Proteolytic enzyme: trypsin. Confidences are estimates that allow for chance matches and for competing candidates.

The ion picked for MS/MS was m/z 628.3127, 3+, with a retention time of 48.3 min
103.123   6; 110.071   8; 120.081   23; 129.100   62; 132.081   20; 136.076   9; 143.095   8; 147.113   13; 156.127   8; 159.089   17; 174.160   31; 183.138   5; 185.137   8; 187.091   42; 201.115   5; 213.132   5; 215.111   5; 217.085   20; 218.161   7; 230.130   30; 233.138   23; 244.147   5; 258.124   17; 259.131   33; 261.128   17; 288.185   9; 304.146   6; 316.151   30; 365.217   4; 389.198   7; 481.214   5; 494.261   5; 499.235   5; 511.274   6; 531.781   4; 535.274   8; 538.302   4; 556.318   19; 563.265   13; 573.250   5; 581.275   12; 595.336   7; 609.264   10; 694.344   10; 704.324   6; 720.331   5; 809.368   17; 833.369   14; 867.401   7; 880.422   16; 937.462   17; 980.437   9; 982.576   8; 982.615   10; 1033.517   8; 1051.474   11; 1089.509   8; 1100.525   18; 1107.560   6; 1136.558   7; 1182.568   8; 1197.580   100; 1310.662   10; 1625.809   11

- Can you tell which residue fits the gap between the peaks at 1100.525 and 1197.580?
  The spacing comes out at 97.055. That corresponds to proline (P), residue mass 97.053.

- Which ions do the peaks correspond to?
  147.11 → y1 +K
365.22 → y3 +FA
494.26 → y4 +E
694.34 → y6 +AE
809.37 → y7 +D
937.46 → y8 +K
1100.53 → y9 +Y
1197.58 → y10 +P
1310.66 → y11 +L
1625.81 → y14 +TDV
258.12 → b2 +AW
230.13 → a2
316.15 → internal TDV
704.32 → internal PYKDAE
120.08 → imm F
136.08 → imm Y
159.09 → imm W

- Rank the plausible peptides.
  AWTDVLPYKDAEEFAK, secure

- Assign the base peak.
  m/z 1197.580 corresponds to y10, i.e. the last 10 residues (PYKDAEEFAK), charge 1+.

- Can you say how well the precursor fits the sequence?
  The error is +0.7 ppm relative to the theoretical m/z of 628.3122.